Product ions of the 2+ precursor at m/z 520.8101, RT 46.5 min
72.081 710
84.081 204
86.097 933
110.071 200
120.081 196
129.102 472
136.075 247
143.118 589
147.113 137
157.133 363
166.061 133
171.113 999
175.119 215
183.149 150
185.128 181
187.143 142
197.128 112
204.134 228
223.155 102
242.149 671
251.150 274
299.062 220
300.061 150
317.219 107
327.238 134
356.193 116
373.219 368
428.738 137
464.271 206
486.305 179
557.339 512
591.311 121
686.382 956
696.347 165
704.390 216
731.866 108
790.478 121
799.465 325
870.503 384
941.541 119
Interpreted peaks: 175.12 y1 +R | 373.22 y3 +PT | 486.31 y4 +L | 557.34 y5 +A | 686.38 y6 +E | 799.47 y7 +I | 870.50 y8 +A | 941.54 y9 +A | 171.11 b2 +VA | 242.15 b3 +A | 356.19 y3-NH3 | 143.12 a2 | 157.13 AI-CO internal | 185.13 AI internal | 72.08 imm(V) | 86.10 imm(L/I)
Candidate sequences:
1. VAAIEALPTR: 99%
Molecular formula: C46H81N13O14
Monoisotopic mass: 1039.6026 Da
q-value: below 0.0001
Protein: Apolipophorins (100120378, A0A7M7G5E8)
Location: 504-513

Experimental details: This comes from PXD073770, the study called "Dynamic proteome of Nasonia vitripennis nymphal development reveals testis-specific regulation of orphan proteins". The sample is from Nasonia vitripennis. The proteins had been digested by trypsin. The instrument in this experiment was Q Exactive HF.